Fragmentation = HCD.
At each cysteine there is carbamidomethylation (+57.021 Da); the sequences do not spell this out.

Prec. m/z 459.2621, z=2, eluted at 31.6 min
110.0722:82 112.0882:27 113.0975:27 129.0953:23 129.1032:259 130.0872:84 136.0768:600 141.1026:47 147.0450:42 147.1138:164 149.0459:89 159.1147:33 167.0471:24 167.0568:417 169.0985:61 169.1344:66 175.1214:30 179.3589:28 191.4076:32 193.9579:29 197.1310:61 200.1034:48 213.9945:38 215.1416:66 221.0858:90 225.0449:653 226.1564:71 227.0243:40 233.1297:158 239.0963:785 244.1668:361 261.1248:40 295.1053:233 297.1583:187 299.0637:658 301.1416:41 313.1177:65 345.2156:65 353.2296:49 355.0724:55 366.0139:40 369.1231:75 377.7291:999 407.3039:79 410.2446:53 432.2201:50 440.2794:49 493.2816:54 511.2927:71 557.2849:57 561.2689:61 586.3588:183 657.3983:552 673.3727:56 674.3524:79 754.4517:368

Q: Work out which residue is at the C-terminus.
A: Lysine, K.

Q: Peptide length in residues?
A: 8 residues in total.

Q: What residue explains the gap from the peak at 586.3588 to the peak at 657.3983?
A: The separation is 71.0395, consistent with alanine (A) at residue mass 71.0371.

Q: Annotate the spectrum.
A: 147.1138 y1, 244.1668 y2, 345.2156 y3, 586.3588 y5, 657.3983 y6, 754.4517 y7, 377.7291 y7++, 261.1248 b2, 674.3524 b6, 129.1032 y1-H2O, 130.0872 y1-NH3, 226.1564 y2-H2O, 233.1297 a2, 141.1026 internal PA-CO, 169.0985 internal PA, 197.1310 internal IT-H2O, 200.1034 internal AQ, 215.1416 internal IT, 297.1583 internal PAQ, 410.2446 internal PAQI, 511.2927 internal PAQIT, 136.0768 imm. Y

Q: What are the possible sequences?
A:
#1 YPAQITPK (confidence 0.99)

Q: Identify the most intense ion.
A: That peak, m/z 377.7291, is y7++: the last 7 residues (PAQITPK), charge 2+.

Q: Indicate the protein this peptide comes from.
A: tRNA-dihydrouridine(20) synthase [NAD(P)+]-like (DUS2, Q9NX74), residues 364 to 371.

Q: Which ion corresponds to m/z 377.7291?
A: m/z: 377.7291 | Ion: y7++ | Description: the last 7 residues (PAQITPK), charge 2+

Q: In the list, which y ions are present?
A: y1, y2, y3, y5, y6 and y7.